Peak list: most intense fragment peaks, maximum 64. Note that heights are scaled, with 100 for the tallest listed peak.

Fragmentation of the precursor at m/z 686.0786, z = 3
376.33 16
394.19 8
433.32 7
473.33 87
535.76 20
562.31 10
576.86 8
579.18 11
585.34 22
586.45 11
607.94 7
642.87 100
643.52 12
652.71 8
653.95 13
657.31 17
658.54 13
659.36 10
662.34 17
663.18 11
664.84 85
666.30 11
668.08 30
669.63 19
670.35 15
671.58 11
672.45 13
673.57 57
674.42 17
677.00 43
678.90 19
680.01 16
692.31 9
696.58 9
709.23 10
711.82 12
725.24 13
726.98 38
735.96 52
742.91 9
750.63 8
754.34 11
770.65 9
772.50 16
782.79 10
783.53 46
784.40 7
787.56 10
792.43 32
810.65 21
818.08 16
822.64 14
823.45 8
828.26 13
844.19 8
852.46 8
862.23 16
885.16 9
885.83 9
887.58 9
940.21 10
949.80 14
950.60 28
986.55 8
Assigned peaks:
y1	376.33
b3++	394.19
y2	473.33
b6++	535.76
b7++	585.34
b8++	642.87
y4	673.57
y4 iso1	674.42
y5	772.50
b11-H2O++	783.53
b3	787.56
b11++	792.43
y6	887.58
y7	986.55
Peptide call: (+229.16)-K(+229.16)AEGPEVDVSLPK(+229.16)
Certainty: confident, 99%
Could also be: none in contention
PTMs: a TMT 6/10/11-plex tag on the N-terminus, a TMT 6/10/11-plex tag on K1 and a TMT 6/10/11-plex tag on K13
Formula: C84[13C]12H161N18[15N]3O27
Calculated monoisotopic mass: 2055.2184 Da
Error: -2.2 ppm
Explained intensity: 36%
Bonds covered: 7 of 12
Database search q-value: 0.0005
Neutral mass: 2055.214 Da
Residues the ladder does not order: K1-E3, G4-E6, S10-L11

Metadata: Taxonomy: Rattus norvegicus. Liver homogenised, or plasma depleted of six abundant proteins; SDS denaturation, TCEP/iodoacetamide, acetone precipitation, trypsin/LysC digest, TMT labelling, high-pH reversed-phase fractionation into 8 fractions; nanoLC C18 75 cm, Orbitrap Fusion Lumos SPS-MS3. Sample details: strain: Han Wistar (RjHan:WI); time: 12 weeks on diet; diet: CDAA and CSAA animals mixed in one TMT plex. Proteolysis was carried out with trypsin. Run on Orbitrap Fusion Lumos, fragmented with CID. The fragment scans are low resolution (about ±0.5 m/z).